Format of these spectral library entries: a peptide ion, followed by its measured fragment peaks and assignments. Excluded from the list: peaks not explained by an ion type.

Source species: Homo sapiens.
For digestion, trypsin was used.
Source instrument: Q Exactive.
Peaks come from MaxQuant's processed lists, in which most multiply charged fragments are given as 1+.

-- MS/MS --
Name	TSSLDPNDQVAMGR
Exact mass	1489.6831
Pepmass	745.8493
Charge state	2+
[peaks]
101.072 <71> [imm. Q]
104.053 <40> [imm. M]
112.087 <40> [imm. R-NH3]
158.093 <89> [y1-NH3]
161.092 <92> [a2]
171.077 <103> [b2-H2O]
173.129 <178> [internal SL-CO]
175.119 <457> [y1]
185.093 <40> [internal DP-CO]
189.087 <92> [b2]
201.124 <165> [internal SL]
212.103 <103> [internal PN]
213.088 <54> [internal DP]
232.141 <103> [y2]
244.092 <40> [internal DQ]
258.109 <265> [b3-H2O]
276.120 <77> [b3]
298.138 <38> [internal SLD-H2O]
316.150 <122> [internal SLD]
327.130 <50> [internal DPN]
363.181 <71> [y3]
434.219 <152> [y4]
533.289 <77> [y5]
661.346 <126> [y6]
776.375 <93> [y7]
890.411 <85> [y8]
987.469 <999> [y9]
1102.495 <113> [y10]
Conf.: 99%